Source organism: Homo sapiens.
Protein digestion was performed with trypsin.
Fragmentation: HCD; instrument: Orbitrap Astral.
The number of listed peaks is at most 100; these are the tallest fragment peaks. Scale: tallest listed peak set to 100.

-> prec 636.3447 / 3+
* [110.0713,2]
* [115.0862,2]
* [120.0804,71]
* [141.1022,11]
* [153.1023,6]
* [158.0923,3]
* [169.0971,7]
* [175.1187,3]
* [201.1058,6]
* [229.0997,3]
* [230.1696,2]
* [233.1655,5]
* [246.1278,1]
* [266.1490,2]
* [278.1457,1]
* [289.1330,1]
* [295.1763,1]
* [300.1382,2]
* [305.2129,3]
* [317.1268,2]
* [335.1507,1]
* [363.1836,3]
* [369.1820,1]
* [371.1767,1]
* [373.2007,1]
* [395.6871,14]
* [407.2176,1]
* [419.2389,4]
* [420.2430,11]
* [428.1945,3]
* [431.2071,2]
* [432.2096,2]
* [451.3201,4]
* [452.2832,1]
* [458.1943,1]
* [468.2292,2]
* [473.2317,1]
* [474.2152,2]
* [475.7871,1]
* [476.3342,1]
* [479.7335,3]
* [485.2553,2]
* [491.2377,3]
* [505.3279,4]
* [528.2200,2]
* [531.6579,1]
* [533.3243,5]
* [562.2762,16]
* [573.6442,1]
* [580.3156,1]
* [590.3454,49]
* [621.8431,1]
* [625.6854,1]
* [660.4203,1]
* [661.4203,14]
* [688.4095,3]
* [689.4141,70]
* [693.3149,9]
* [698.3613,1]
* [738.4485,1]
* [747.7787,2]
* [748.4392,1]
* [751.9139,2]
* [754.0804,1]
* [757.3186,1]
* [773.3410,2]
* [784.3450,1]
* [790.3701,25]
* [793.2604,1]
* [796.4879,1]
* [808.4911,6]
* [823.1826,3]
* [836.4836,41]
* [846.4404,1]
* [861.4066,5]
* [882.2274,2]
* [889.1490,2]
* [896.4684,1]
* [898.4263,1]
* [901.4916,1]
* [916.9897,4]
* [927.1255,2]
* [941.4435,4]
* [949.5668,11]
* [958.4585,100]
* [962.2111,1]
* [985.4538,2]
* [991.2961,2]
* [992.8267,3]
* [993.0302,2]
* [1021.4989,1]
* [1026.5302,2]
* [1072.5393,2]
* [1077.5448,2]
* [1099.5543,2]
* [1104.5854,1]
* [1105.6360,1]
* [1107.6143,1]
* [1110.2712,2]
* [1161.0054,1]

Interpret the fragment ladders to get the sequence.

Precursor record: m/z 636.3447 | charge 3+ | neutral mass 1906.012 Da.

y series (read from the C-terminus; start 19.018, water plus a proton):
y1 175.1187: +156.1009 = R
y3 363.1836: +188.0649 = maybe G + M, or S + T; order not shown
y4 491.2377: +128.0541 = Q
y5 562.2762: +71.0385 = A
y6 693.3149: +131.0387 = M
y7 790.3701: +97.0552 = P
y8 861.4066: +71.0365 = A
y9 958.4585: +97.0519 = P
MH+ minus the last y ion: 948.56 = a stretch of undetermined residues

The b-ion series, read from the N-terminus, with a start of 1.007 (one proton):
b1 420.2430: +419.2357 = D with the terminal +304.21
b2 533.3243: +113.0813 = L/I
b3 590.3454: +57.0211 = G
b4 689.4141: +99.0687 = V
b5 836.4836: +147.0695 = F
b6 949.5668: +113.0832 = L/I

Reading, N- to C-terminus: [+304.2071]-DLGVFLPAPMAQ[188.0649 Da]R (unresolved stretches are given as masses). Any L could be I.

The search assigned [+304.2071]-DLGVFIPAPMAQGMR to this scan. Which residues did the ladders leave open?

188.0649 Da is GM, whose residues add up to 188.062.
The peptide's calculated mass is 1906.013 Da.

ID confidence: 99%
Ions assigned:
958.4585,y9
120.0804,F immonium
689.4141,b4
590.3454,b3
836.4836,b5
790.3701,y7
562.2762,y5
395.6871,y7²⁺
661.4203,a4
949.5668,b6
420.2430,b1
141.1022,int(PA-CO)
693.3149,y6
169.0971,int(PA)
808.4911,a5
201.1058,int(PM-CO)
533.3243,b2
861.4066,y8
505.3279,a2
175.1187,y1
428.1945,int(PMAQ)
229.0997,int(PM)
491.2377,y4
305.2129,cleaved tag
158.0923,y1-NH3
479.7335,y9²⁺
363.1836,y3
300.1382,int(APM)
773.3410,y7-NH3
474.2152,y4-NH3
468.2292,int(PAPMA)
266.1490,int(PAP)
317.1268,int(QGM)
431.2071,y8²⁺
371.1767,int(APMA)
289.1330,y2-NH3
473.2317,y4-H2O